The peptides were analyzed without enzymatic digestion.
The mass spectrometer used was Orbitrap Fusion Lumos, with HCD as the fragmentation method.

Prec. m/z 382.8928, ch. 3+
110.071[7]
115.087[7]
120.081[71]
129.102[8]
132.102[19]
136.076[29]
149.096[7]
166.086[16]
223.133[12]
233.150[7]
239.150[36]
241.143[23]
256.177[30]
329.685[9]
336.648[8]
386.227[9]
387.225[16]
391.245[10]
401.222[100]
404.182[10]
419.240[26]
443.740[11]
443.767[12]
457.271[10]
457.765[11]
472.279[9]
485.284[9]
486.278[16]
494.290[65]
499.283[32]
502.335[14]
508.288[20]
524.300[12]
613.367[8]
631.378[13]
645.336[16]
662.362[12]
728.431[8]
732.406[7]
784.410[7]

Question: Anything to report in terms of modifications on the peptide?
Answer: Modifications to report: none.

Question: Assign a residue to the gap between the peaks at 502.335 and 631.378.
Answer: The two peaks differ by 129.043; this matches glutamate (E), residue mass 129.043.

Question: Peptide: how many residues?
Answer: Peptide length = 9 residues.

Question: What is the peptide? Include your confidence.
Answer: VRYPERITI, confident, 99%

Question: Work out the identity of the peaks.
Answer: 401.222 b6++, 120.081 b2-NH3++, 239.150 b2-NH3, 499.283 b8-H2O++, 256.177 b2, 136.076 immonium Y, 419.240 b3, 508.288 b8++, 132.102 y1, 645.336 b5, 502.335 y4, 631.378 y5, 524.300 y8++, 457.765 b7++, 391.245 a3, 728.431 y6, 613.367 y5-H2O, 233.150 y2, 784.410 b6-NH3